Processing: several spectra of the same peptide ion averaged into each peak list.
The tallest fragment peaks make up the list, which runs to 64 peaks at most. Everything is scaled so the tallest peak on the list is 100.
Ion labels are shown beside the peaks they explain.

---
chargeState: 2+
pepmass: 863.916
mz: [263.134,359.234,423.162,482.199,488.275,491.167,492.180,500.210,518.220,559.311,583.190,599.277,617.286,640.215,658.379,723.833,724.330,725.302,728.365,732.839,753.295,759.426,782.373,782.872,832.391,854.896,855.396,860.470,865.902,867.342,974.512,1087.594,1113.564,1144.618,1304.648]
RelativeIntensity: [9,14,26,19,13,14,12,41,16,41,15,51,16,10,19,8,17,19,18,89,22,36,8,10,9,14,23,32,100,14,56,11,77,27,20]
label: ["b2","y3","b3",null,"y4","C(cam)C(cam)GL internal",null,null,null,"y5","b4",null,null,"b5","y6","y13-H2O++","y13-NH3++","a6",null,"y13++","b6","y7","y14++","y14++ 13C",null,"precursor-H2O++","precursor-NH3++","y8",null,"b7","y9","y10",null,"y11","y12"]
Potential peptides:
- YVC(cam)C(cam)GLNTTVAELAR (0.99)
Share of listed intensity explained: 61%; Bonds covered: 12 of 14

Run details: Species: Zea mays. Precursors were fragmented using CID.